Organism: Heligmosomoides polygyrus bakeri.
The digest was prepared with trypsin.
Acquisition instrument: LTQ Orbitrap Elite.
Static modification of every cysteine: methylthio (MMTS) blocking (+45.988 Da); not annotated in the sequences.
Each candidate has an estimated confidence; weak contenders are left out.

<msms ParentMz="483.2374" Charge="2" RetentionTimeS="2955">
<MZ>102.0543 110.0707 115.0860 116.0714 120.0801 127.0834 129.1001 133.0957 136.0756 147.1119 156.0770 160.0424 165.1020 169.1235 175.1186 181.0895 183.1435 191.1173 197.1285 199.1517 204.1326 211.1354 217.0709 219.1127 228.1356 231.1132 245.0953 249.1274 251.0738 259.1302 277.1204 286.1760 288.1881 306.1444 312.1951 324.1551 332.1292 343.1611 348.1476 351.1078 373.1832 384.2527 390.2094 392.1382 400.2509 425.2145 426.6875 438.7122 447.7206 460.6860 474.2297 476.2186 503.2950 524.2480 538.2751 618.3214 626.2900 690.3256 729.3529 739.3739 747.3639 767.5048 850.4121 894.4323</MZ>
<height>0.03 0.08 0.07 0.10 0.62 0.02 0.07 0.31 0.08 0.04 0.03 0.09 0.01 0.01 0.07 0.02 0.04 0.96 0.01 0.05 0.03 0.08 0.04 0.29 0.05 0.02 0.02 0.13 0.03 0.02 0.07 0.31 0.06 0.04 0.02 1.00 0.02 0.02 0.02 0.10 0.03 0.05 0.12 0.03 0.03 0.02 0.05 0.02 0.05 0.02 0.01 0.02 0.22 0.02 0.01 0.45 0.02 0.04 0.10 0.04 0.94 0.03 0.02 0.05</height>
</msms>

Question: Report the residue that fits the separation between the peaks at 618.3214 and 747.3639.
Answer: The separation is 129.0425, consistent with glutamate (E) at residue mass 129.0426.

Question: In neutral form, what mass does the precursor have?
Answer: A neutral mass of 964.460 Da follows from (m/z − 1.00728) × 2.

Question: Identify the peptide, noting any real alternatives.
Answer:
- AFEDLNTR [very high]

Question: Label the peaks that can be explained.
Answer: 102.0543 (imm E); 120.0801 (imm F); 175.1186 (y1); 191.1173 (a2); 219.1127 (b2); 228.1356 (int LN); 277.1204 (int FE); 343.1611 (int DLN); 373.1832 (y3-NH3); 390.2094 (y3); 438.7122 (y7-H2O²⁺); 447.7206 (y7²⁺); 474.2297 (p-H2O²⁺); 503.2950 (y4); 618.3214 (y5); 729.3529 (y6-H2O); 747.3639 (y6); 894.4323 (y7)

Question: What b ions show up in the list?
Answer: b2.

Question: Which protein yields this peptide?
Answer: VWFA domain-containing protein (A0A183FQQ6), residues 318 to 325 (other genes whose proteins hold it: 1).

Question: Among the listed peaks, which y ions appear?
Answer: y1, y3, y4, y5, y6 and y7.